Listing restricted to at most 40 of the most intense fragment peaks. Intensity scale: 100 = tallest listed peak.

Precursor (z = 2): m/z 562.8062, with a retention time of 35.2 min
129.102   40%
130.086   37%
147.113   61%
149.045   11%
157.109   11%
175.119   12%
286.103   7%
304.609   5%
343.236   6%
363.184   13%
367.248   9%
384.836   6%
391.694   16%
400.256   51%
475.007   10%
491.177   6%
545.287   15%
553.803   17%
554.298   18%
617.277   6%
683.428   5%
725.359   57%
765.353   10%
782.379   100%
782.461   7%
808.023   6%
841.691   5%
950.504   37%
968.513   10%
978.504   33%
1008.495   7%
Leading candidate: RPLENDGPVK (prob. 0.99)
Modified residues: none
Molecular formula: C48H81N15O16
Calculated mass: 1123.5986 Da
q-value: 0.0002
Organism: Homo sapiens
Observed mass: 1123.598 Da
Labelled peaks: b7 782.379, y1 147.113, b6 725.359, y4 400.256, y1-H2O 129.102, y9-H2O 950.504, y1-NH3 130.086, b9 978.504, precursor-NH3^2 554.298, precursor-H2O^2 553.803, b7^2 391.694, b6^2 363.184, y9 968.513, b7-NH3 765.353, b3 367.248, y3 343.236

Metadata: Sample origin: Homo sapiens. Conditions of this sample: strain: MDA-MB-231; material: cell lysate; extract: RNA pull-down with biotinylated antisense probe, on-bead tryptic digest. Protein digestion was performed with trypsin. Tandem mass spectra were obtained on Orbitrap Exploris 480 by means of HCD fragmentation.